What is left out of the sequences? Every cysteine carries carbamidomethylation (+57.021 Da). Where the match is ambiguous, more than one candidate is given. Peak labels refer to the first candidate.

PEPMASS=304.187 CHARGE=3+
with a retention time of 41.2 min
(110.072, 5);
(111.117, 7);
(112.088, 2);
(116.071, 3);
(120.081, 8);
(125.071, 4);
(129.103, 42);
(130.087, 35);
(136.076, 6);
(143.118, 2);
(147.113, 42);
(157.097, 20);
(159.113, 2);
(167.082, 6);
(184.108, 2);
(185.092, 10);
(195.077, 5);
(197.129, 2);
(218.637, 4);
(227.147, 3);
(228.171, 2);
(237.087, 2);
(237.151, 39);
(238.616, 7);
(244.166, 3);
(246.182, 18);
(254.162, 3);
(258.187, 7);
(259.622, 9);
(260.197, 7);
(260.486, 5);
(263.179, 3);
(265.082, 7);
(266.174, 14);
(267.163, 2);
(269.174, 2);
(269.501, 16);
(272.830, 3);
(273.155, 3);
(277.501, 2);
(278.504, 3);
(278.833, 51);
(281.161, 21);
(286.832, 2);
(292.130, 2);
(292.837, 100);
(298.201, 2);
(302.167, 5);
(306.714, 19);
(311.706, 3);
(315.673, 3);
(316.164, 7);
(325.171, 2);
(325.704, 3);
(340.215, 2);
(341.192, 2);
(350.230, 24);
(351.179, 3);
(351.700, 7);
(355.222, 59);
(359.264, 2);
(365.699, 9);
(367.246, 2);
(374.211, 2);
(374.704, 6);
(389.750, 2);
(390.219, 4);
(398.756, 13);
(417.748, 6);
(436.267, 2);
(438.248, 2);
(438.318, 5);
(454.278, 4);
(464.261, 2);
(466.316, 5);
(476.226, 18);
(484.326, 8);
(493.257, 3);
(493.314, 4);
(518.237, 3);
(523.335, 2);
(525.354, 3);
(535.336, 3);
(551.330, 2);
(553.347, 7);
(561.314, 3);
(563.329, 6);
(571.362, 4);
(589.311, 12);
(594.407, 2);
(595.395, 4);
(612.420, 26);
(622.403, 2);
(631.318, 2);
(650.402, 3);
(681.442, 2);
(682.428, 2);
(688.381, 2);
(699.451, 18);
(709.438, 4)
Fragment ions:
mz,ion
147.113,y1
129.103,y1-H2O
130.087,y1-NH3
612.420,y5
350.230,y6^2
306.714,y5^2
699.451,y6
246.182,y2
266.174,y7^3
398.756,y7^2
258.187,y4^2
195.077,b2-NH3
466.316,PRIV internal
454.278,SPRI internal
595.395,y5-NH3
650.402,PSPRIV internal
112.088,immonium R-NH3
184.108,a2
681.442,y6-H2O
359.264,y3
367.246,PRI internal
682.428,y6-NH3
374.211,b7-NH3^2
551.330,PSPRI internal
438.248,PSPR internal
389.750,y7-H2O^2
298.201,y5-NH3^2
341.192,SPR internal
228.171,y2-H2O
Top hit: NPSPRIVK (confident)
Elemental formula: C40H71N13O11 | Theoretical neutral mass: 909.5396 Da | Explained intensity: 34% | Backbone bonds with an ion: 7 of 7 | Protein's organism: Homo sapiens

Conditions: The sample comes from Homo sapiens. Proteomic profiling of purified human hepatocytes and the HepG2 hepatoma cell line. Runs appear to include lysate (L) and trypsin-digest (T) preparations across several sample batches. The sample: method: Q Exactive, LC-MS/MS. Proteins were subjected to digestion with trypsin. Fragmentation was done with HCD.